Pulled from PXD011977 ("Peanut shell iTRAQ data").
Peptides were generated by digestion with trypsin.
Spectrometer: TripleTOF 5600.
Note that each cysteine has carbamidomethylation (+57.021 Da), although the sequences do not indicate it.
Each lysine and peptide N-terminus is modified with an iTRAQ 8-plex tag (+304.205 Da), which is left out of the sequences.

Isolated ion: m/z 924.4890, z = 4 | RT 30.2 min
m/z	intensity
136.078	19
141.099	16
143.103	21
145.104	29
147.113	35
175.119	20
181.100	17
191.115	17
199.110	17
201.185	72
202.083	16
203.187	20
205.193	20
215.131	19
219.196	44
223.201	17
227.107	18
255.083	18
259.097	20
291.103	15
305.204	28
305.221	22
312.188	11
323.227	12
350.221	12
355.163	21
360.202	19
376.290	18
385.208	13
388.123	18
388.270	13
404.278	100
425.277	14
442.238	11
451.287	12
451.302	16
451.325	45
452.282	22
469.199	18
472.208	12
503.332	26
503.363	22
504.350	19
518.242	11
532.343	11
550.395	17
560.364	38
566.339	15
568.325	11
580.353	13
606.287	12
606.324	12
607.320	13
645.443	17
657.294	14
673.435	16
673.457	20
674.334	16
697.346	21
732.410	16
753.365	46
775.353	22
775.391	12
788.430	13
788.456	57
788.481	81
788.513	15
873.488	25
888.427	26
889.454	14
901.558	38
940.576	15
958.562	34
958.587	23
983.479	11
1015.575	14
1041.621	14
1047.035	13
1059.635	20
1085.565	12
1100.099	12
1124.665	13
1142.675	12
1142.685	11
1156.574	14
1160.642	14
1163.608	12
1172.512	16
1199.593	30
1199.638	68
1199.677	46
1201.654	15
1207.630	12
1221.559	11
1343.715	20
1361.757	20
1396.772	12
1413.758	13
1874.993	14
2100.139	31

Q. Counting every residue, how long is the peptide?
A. The peptide has 31 residues.

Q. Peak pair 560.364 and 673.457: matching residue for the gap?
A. The residue mass of leucine or isoleucine (L/I) is 113.084, which matches the gap of 113.093.

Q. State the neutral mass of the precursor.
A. That works out to 3693.927 Da: (m/z − 1.00728) × 4.

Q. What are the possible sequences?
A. VVGIDLGTTNSAVAAM(+15.99)EGGKPTIITNAEGQR
Estimated probability: 0.99
Other contenders: nothing close

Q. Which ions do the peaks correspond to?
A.
y1: 175.119
y3: 360.202
y6: 674.334
y11: 1199.638
y14++: 873.488
y15: 1874.993
y17++: 1047.035
b1: 404.278
b3: 560.364
b4: 673.457
b5: 788.481
b6: 901.558
b7: 958.587
b8: 1059.635
b11: 1361.757
y4-NH3: 472.208
y6-NH3: 657.294
y10-NH3: 1085.565
y18-CH4SO: 2100.139
b7-H2O: 940.576
b8-H2O: 1041.621
b9-H2O: 1142.675
a1: 376.290
internal-VGID: 385.208
internal-PTII: 425.277

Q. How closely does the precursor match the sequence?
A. The mass error is -14.9 ppm, as the calculated m/z is 924.5028.